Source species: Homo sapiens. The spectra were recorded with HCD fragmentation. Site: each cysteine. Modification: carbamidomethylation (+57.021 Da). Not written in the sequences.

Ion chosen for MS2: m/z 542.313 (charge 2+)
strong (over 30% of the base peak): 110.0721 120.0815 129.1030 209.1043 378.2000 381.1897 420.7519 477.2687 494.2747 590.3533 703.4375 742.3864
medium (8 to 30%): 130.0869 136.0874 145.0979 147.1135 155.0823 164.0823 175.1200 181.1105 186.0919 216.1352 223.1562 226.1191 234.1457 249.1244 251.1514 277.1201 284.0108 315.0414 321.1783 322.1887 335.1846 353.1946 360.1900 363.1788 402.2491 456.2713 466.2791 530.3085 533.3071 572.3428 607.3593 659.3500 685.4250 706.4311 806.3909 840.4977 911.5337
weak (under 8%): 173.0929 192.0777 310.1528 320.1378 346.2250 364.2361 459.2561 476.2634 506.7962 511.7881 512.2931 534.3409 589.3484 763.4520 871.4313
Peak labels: y(6) 590.35; y(7) 703.44; y(8)(2+) 420.75; y(5) 477.27; b(4) 381.19; imm(H) 110.07; b(5) 494.27; y(4) 378.20; internal-AH 209.10; y(1)-H2O 129.10; y(2) 234.15; a(4) 353.19; y(8) 840.50; y(1) 147.11; internal-HI 251.15; internal-HI-CO 223.16; b(6) 607.36; y(1)-NH3 130.09; internal-AHI 322.19; a(5) 466.28; b(2)-H2O 155.08; y(9)(2+) 456.27; precursor-H2O(2+) 533.31; y(3) 321.18; y(9) 911.53; y(4)-H2O 360.19; internal-AH-CO 181.11; b(3)-H2O 226.12; y(6)-H2O 572.34; b(7) 706.43; a(3) 216.14; a(2) 145.10; b(4)-H2O 363.18; y(7)-H2O 685.43; b(2) 173.09; y(10)(2+) 506.80; y(5)-H2O 459.26; b(5)-H2O 476.26; b(8) 763.45; internal-TAH 310.15; internal-HII 364.24; b(6)-H2O 589.35
Sequences that fit:
1) ATAHIIVGSSK	firm
Protein: Phosphatidylinositol-3-phosphate phosphatase MTMR7 (MTMR7, Q9Y216)
Protein positions: 171-181
Organism: Homo sapiens
Order not fixed by the main ion series: none